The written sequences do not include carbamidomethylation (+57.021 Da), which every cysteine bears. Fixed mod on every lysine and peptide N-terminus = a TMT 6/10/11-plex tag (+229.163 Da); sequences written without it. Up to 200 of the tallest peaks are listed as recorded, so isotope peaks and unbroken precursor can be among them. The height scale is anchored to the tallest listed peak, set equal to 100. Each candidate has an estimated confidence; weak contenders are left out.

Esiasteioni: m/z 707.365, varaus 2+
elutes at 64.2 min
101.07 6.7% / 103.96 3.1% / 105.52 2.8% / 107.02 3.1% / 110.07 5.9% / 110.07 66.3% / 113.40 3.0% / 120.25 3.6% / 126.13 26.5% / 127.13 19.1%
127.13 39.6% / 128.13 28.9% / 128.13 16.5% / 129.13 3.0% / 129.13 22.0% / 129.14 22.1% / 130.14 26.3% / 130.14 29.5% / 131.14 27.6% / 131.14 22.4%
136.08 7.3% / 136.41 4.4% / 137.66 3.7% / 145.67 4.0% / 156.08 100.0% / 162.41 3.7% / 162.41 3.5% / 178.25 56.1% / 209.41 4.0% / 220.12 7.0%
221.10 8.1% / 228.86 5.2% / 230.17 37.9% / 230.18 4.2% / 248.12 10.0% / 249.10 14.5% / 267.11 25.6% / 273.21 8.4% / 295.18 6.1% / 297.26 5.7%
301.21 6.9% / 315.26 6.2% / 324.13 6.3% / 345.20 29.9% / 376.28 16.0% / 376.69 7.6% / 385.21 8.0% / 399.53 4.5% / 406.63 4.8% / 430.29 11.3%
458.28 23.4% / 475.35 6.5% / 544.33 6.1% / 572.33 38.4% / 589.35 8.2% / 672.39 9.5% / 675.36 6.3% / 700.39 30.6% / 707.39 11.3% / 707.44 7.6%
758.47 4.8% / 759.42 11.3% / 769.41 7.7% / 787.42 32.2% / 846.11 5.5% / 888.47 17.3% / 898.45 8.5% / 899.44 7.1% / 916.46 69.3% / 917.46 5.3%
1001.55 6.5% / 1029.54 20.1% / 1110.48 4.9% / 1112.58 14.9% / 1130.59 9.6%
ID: DLNQSELTQH (0.99)
Formula: C56[13C]4H97N16[15N]O22 | Calculated monoisotopic mass: 1412.7099 Da | Share of listed intensity explained: 74% | Backbone bonds with an ion: 9 of 9 | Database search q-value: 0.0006 | Cleavage: one end was not made by the enzyme | Order not fixed by the main ion series: none
Peak annotations:
mz,ion
156.08,y1
345.20,b1
458.28,b2
572.33,b3
700.39,b4
787.42,b5
916.46,b6
1029.54,b7
1130.59,b8
267.11,y2-NH3
769.41,b5-H2O
898.45,b6-H2O
1112.58,b8-H2O
430.29,a2
544.33,a3
672.39,a4
759.42,a5
888.47,a6
1001.55,a7
101.07,immonium Q
110.07,immonium H
230.17,tag ion
126.13,reporter ion
127.13,reporter ion
127.13,reporter ion
128.13,reporter ion
128.13,reporter ion
129.13,reporter ion
129.13,reporter ion
129.14,reporter ion
130.14,reporter ion
130.14,reporter ion
131.14,reporter ion
131.14,reporter ion
917.46,b6 isotope

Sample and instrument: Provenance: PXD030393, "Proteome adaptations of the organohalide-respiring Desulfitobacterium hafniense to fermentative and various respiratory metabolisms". This sample is of Desulfitobacterium hafniense DCB-2 origin. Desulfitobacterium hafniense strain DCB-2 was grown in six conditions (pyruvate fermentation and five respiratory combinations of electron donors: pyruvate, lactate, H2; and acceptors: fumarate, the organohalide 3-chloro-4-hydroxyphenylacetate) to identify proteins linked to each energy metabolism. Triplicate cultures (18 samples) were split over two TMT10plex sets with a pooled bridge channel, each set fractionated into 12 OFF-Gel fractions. Conditions of this sample: strain: DCB-2; material: cells; extract: OFF-Gel peptide fraction; fraction: 01. Proteins were digested with trypsin. Measured on Orbitrap Fusion Lumos (HCD).